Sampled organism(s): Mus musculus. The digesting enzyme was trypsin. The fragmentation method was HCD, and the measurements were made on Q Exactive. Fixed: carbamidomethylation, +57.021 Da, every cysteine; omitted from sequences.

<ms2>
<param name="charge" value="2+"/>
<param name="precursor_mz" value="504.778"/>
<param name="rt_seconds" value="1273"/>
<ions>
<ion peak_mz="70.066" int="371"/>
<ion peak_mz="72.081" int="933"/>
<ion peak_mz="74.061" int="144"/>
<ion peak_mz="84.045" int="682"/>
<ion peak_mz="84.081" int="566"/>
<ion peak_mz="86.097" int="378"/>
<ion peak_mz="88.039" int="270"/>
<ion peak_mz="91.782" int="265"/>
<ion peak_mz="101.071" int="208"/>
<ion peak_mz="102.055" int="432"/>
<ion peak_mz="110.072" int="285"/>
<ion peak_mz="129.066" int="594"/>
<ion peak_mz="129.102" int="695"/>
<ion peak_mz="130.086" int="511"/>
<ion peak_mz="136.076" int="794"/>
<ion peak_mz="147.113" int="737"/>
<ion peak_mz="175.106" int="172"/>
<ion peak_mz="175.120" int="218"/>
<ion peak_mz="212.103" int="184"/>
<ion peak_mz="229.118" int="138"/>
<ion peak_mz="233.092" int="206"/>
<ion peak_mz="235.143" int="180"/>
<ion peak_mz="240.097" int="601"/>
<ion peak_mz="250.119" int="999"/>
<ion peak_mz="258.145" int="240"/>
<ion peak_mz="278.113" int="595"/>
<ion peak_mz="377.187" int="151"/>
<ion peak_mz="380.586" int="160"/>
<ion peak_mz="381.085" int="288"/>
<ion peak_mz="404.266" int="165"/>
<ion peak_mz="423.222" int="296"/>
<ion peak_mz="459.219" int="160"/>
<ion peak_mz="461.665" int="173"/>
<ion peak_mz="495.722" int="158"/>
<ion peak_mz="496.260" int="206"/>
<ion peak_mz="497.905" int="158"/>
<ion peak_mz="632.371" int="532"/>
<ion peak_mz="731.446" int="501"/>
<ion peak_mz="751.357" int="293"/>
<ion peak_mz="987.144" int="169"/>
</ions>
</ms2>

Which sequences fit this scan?
NYVEVTRK (confidence 0.95)

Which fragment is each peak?
72.081 [imm. V] | 74.061 [imm. T] | 84.045 [imm. E-18] | 84.081 [imm. K-17] | 102.055 [imm. E] | 129.102 [y1-18] | 130.086 [y1-17] | 136.076 [imm. Y] | 147.113 [y1] | 229.118 [VE internal] | 250.119 [a2] | 278.113 [b2] | 377.187 [b3] | 404.266 [y3] | 496.260 [precursor-17^2] | 632.371 [y5] | 731.446 [y6]

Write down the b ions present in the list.
b2 and b3.

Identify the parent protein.
Metaxin-1 (Mtx1, P47802), residues 118 to 125.

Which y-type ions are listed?
y1, y3, y5 and y6.

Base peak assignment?
Identity of m/z 250.119: a2 - the first 2 residues (NY), charge 1+, minus CO.